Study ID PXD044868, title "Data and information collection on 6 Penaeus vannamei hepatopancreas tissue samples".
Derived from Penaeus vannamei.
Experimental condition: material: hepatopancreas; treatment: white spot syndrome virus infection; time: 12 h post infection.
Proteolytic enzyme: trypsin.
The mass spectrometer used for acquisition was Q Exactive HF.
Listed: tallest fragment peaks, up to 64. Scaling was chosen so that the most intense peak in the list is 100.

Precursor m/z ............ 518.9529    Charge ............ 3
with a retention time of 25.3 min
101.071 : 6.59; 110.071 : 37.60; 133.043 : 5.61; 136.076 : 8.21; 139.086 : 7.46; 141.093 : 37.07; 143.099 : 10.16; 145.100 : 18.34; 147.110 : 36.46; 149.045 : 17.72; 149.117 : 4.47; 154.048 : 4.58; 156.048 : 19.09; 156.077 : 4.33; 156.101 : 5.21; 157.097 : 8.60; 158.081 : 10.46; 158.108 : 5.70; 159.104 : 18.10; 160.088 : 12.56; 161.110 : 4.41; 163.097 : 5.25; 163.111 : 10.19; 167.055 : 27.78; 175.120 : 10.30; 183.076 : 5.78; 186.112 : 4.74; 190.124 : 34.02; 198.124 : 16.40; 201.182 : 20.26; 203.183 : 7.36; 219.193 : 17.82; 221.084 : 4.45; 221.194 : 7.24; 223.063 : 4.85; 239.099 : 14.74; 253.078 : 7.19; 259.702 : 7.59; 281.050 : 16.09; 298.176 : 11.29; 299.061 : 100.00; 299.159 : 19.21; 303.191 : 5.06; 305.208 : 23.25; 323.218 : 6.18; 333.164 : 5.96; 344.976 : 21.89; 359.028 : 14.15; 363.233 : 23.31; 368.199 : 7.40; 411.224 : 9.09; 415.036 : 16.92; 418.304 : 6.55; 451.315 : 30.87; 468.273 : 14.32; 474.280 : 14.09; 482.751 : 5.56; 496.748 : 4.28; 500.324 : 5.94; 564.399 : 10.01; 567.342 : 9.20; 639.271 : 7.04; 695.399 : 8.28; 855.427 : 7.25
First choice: K(+304.21)LQEIYGEDR
P(correct): 25%
Other candidates: none of these (confidence 75%)
Ion assignments: 175.120 (y1) | 136.076 (imm. Y) | 639.271 (y5) | 101.071 (imm. Q)